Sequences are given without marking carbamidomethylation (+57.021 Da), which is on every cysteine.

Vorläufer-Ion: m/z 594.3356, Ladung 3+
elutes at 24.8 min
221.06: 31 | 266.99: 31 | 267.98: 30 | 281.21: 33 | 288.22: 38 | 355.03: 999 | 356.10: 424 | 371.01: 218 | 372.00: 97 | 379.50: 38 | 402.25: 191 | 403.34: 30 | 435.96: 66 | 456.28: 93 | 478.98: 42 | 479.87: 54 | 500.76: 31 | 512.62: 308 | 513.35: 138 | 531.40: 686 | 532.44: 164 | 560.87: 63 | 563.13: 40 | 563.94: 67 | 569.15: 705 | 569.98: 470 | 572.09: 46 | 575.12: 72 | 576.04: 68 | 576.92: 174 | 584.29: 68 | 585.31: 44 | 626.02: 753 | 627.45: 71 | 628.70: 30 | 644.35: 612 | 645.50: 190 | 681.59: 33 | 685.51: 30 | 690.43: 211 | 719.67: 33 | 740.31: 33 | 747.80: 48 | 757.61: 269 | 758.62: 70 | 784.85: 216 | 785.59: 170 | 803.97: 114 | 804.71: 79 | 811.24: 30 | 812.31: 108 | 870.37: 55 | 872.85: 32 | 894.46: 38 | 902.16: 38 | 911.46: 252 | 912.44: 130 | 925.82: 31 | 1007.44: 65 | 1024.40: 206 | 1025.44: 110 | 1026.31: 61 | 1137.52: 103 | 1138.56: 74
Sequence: IVNGADNGAVILLENLR
Assignment confidence: 99%
PTMs: none
Error: +0.4 ppm
Intensity explained: 59%
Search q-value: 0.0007
Protein match: Phosphoglycerate kinase (LEL_08822, A0A168DV00)
Residues whose order the peaks leave open: I1-V2, N3-G8
Marked peaks: {"626.02": "b13 2+", "569.15": "b12 2+", "531.40": "y4", "644.35": "y5", "512.62": "b11 2+", "757.61": "y6", "911.46": "b10", "371.01": "b8 2+", "784.85": "y15 2+", "690.43": "b14 2+ or y13-H2O 2+", "1024.40": "b11", "402.25": "y3", "645.50": "y5 isotope", "532.44": "y4 isotope", "912.44": "b10 isotope", "803.97": "b16 2+", "1025.44": "b11 isotope", "812.31": "b9", "1137.52": "b12", "456.28": "b10 2+", "1138.56": "b12 isotope", "758.62": "y6 isotope", "288.22": "y2", "403.34": "y3 isotope"}

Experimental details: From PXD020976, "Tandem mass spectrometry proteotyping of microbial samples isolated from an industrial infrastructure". Proteins were digested with trypsin. Which instrument? LTQ Orbitrap. The fragment scans are low resolution (about ±0.5 m/z).